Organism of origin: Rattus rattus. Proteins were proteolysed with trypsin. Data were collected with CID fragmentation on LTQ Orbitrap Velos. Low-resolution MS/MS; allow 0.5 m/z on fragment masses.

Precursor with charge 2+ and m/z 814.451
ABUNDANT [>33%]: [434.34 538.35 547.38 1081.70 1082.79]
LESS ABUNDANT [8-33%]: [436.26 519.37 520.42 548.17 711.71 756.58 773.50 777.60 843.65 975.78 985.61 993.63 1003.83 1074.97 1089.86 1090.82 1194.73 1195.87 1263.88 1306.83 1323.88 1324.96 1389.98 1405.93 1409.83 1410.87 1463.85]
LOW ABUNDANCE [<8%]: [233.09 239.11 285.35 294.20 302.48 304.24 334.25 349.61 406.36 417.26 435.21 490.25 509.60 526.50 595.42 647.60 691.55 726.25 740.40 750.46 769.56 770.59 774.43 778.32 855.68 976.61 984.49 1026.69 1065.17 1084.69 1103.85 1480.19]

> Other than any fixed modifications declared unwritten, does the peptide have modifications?
Yes, namely an iTRAQ 8-plex tag on the N-terminus and an iTRAQ 8-plex tag on K9.

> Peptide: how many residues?
9 residues.

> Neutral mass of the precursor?
1626.887 Da, i.e. (m/z − 1.00728) × 2.

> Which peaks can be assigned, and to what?
406.36 a1
434.34 b1
435.21 b1 iso1
519.37 a2
538.35 y2
547.38 b2
773.50 b4
774.43 b4 iso1
855.68 y5
984.49 y6
1081.70 y7
1082.79 y7 iso1
1194.73 y8
1195.87 y8 iso1

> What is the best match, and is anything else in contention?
{"(itraq8)-EIPETTDSK(itraq8)": 0.99}

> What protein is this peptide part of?
17S U2 SnRNP complex component HTATSF1 (Htatsf1, A6KSQ2, Rattus norvegicus), residues 104 to 112.

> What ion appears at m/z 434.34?
The peak at m/z 434.34 comes from b1, that is, the first residue (E), charge 1+.